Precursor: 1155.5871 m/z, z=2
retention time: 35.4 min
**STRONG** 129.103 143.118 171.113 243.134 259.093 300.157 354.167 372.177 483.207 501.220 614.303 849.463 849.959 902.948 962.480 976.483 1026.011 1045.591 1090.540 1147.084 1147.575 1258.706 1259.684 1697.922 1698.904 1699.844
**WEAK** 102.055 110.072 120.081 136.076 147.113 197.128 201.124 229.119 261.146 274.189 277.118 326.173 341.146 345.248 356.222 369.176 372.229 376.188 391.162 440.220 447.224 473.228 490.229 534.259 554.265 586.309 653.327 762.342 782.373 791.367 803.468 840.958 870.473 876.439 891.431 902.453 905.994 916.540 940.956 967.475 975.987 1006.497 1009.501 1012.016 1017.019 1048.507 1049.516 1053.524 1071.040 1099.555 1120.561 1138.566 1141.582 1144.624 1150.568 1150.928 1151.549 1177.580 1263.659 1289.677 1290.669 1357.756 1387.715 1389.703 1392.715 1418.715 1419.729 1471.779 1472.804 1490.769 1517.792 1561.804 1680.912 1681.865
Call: AVEFSEGAKEKIEAAGGEFVEL
Probability: 0.99
Mods: none
Molecular formula: C103H160N24O36
Explained intensity: 18%
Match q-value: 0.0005
Source protein: Large ribosomal subunit protein uL15 (rpl15, Q6LXD1)
Organism: Methanococcus maripaludis
Measured neutral mass: 2309.160 Da
Peak identities:
immonium E 102.055
immonium F 120.081
a2 143.118
b2 171.113
y2-H2O 243.134
y2 261.146
b3 300.157
b4 447.224
b5 534.259
b8 791.367
b18++ 902.453
b19-NH3++ 967.475
b19++ 975.987
b20-NH3++ 1017.019
b10 1048.507
b10 13C 1049.516
prec-NH3++ 1147.084
b12 1289.677
b12 13C 1290.669
b13 1418.715
b14-H2O 1471.779
Likely also present: EEIEIPENVNVEINGSTVVVK (2+, m/z 1156.11): y1 147.113, b2 259.093, b3 372.177, b4 501.220, b5 614.303, y8 803.468, y10 1045.591, y12 1258.706, y16 1697.922

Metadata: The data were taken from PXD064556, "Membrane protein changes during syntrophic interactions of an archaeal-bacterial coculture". The study covers Nitratidesulfovibrio vulgaris str. Hildenborough and Methanococcus maripaludis S2. Experimental condition: treatment: monoculture; material: whole cells; medium: CCMA medium, anaerobic, 37 °C; time: stationary phase. The digestion used trypsin. The fragmentation method was HCD, and the measurements were made on Orbitrap Exploris 480.